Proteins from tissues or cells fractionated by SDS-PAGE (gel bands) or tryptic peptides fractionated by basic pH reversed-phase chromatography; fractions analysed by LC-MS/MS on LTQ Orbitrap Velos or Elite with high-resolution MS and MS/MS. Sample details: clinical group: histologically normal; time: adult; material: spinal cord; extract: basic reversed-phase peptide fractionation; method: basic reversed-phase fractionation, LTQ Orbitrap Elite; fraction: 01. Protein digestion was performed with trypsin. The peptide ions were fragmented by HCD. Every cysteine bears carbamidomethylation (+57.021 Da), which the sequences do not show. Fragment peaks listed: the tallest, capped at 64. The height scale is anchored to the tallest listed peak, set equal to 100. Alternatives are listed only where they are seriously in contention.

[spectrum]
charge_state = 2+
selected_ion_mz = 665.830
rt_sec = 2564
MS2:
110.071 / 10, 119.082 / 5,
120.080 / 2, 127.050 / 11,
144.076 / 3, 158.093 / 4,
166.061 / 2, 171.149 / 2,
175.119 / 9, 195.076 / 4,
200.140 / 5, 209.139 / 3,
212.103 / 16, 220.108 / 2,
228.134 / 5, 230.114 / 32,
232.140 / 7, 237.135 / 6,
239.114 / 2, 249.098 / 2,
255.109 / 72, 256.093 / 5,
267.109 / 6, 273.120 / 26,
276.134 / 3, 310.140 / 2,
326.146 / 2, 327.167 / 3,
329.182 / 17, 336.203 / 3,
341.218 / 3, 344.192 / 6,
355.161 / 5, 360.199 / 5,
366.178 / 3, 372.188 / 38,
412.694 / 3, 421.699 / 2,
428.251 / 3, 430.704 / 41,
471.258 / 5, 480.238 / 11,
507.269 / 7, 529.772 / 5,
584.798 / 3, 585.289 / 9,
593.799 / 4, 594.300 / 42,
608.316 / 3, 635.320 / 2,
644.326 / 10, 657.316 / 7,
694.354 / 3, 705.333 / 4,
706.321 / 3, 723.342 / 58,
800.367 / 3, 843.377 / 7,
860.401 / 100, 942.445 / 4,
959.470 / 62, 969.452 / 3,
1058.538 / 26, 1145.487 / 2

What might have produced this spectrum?
1. (carb)-TQVVHESFQGR [0.99]

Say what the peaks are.
immonium H = 110.071; immonium F = 120.080; y1-NH3 = 158.093; y1 = 175.119; int. QV-CO = 200.140; int. VH-CO = 209.139; int. QV = 228.134; y2 = 232.140; int. VH = 237.135; int. HE-CO = 239.114; int. HE-H2O = 249.098; b2-H2O = 255.109; b2-NH3 = 256.093; int. HE = 267.109; b2 = 273.120; int. FQ = 276.134; int. VVH = 336.203; a3 = 344.192; b3-NH3 = 355.161; y3 = 360.199; int. VHE = 366.178; b3 = 372.188; y7-H2O++ = 421.699; y7++ = 430.704; b4 = 471.258; y8++ = 480.238; y4 = 507.269; y9++ = 529.772; y10-H2O++ = 584.798; y10-NH3++ = 585.289; y10++ = 593.799; y5 = 594.300; b5 = 608.316; prec-NH3++ = 657.316; y6-H2O = 705.333; y6-NH3 = 706.321; y6 = 723.342; y7-NH3 = 843.377; y7 = 860.401; y8-NH3 = 942.445; y8 = 959.470; y9 = 1058.538

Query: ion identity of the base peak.
At m/z 860.401 the ion is y7, which denotes the last 7 residues (HESFQGR), charge 1+.

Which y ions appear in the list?
y1, y2, y3, y4, y5, y6, y7, y8, y9 and y10.

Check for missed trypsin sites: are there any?
Missed cleavages: none.

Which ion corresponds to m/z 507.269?
The ion y4 gives the peak at m/z 507.269; it corresponds to the last 4 residues (FQGR), charge 1+.